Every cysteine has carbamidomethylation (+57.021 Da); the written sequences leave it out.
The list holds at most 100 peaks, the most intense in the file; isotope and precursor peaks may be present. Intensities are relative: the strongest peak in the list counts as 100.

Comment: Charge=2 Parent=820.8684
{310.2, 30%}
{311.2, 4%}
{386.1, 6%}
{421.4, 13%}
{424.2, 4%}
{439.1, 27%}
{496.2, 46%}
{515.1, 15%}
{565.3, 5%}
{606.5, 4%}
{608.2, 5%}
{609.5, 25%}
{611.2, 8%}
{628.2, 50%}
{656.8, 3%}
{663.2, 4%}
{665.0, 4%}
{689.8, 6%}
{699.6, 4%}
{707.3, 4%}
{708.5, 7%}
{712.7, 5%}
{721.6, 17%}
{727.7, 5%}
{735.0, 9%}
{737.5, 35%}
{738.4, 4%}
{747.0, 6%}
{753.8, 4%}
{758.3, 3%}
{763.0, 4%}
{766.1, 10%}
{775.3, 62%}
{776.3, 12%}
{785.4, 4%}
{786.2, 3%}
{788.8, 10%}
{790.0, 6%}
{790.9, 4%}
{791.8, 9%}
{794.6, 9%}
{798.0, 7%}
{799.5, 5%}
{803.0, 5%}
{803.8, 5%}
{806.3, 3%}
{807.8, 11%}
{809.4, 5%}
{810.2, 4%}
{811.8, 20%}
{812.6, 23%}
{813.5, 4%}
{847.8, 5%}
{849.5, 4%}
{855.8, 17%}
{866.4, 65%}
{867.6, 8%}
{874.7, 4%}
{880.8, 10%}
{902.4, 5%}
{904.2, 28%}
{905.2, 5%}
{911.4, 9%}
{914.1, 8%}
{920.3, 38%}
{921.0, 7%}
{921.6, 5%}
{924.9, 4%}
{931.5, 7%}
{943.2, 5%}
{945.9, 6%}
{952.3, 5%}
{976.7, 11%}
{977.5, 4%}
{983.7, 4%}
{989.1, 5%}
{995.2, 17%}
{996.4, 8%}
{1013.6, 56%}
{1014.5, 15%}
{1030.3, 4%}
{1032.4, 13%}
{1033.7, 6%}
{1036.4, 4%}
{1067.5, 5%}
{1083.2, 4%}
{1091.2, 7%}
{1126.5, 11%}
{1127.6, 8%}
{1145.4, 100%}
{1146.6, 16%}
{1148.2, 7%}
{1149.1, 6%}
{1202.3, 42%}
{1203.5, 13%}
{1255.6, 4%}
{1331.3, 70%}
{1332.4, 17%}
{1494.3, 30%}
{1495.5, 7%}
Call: [Ammonia-loss]-QNCELFEQLGEYK
Match probability: 99%
PTMs: ammonia loss on the N-terminus
Chemical formula: C72H105N17O25S
Calculated monoisotopic mass: 1639.7188 Da
Share of listed intensity explained: 65%
Cleavages seen: 10 of 12
Protein's organism: Homo sapiens
Stretches of unproven order: Q1-C3
Peak annotations:
y2: 310.2
y3: 439.1
y4: 496.2
y5: 609.5
y6: 737.5
y7: 866.4
y8: 1013.6
y9: 1126.5
y10: 1255.6
b3: 386.1
b4: 515.1
b5: 628.2
b6: 775.3
b7: 904.2
b8: 1032.4
b9: 1145.4
b10: 1202.3
b11: 1331.3
b12: 1494.3
y8-17: 996.4
b5-17: 611.2
b6-17: 758.3
parent-18(2+): 811.8
y6 isotope: 738.4
b6 isotope: 776.3
y7 isotope: 867.6
b7 isotope: 905.2
y8 isotope: 1014.5
y9 isotope: 1127.6
b9 isotope: 1146.6
b10 isotope: 1203.5
b11 isotope: 1332.4
b12 isotope: 1495.5

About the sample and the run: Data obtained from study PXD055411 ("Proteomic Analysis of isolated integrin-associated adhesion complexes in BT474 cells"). Sample species: Homo sapiens. Experimental condition: strain: BT474; material: isolated integrin-associated adhesion complexes. Instrument | LTQ FT. Expect fragment mass errors of up to 0.5 m/z.